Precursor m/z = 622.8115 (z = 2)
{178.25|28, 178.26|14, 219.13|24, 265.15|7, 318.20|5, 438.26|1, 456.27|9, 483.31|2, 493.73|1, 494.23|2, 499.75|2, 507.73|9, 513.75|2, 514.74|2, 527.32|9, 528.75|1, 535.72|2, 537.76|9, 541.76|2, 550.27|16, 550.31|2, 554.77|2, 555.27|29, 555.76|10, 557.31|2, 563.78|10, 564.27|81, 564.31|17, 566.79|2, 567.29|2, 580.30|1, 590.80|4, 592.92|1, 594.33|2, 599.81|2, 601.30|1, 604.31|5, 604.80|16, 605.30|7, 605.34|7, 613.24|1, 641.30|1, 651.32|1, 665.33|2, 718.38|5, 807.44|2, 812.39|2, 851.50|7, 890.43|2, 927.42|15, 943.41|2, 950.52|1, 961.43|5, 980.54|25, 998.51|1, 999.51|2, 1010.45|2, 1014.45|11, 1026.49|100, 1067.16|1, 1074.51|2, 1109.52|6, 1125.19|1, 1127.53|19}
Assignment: GLIEDHFDVTV, near certain
Modified residues: none; Chemical formula: C56H85N13O19; Theoretical neutral mass: 1243.6085 Da; Intensity explained: 54%; Bonds covered: 7 of 10; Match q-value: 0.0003; Source protein: Endoplasmic reticulum aminopeptidase 1 (ERAP1, Q9NZ08); Location: 230-240; Protein's organism: Homo sapiens; Precursor neutral mass: 1243.608 Da; Residues the ladder does not order: G1-L2, E4-H6
Peaks accounted for:
{178.25|28 <none>, 178.26|14 <none>, 219.13|24 <y2>, 265.15|7 <none>, 318.20|5 <y3>, 438.26|1 <none>, 456.27|9 <none>, 483.31|2 <none>, 493.73|1 <none>, 494.23|2 <none>, 499.75|2 <none>, 507.73|9 <none>, 513.75|2 <b9 2+>, 514.74|2 <none>, 527.32|9 <none>, 528.75|1 <y9-H2O 2+>, 535.72|2 <none>, 537.76|9 <y9 2+>, 541.76|2 <none>, 550.27|16 <none>, 550.31|2 <none>, 554.77|2 <none>, 555.27|29 <b10-H2O 2+>, 555.76|10 <none>, 557.31|2 <none>, 563.78|10 <none>, 564.27|81 <b10 2+>, 564.31|17 <none>, 566.79|2 <none>, 567.29|2 <none>, 580.30|1 <y5>, 590.80|4 <none>, 592.92|1 <none>, 594.33|2 <none>, 599.81|2 <none>, 601.30|1 <none>, 604.31|5 <none>, 604.80|16 <none>, 605.30|7 <none>, 605.34|7 <none>, 613.24|1 <none>, 641.30|1 <none>, 651.32|1 <none>, 665.33|2 <b6>, 718.38|5 <none>, 807.44|2 <none>, 812.39|2 <b7>, 851.50|7 <none>, 890.43|2 <none>, 927.42|15 <b8>, 943.41|2 <y8-H2O>, 950.52|1 <none>, 961.43|5 <y8>, 980.54|25 <none>, 998.51|1 <none>, 999.51|2 <none>, 1010.45|2 <none>, 1014.45|11 <none>, 1026.49|100 <b9>, 1067.16|1 <none>, 1074.51|2 <y9>, 1109.52|6 <b10-H2O>, 1125.19|1 <none>, 1127.53|19 <b10>}

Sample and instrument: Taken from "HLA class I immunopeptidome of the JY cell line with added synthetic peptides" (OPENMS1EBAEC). The sample under study is from Homo sapiens. Experimental condition: strain: JY cell line. Take into account that no protease digestion was applied to these peptides. Acquired with CID fragmentation.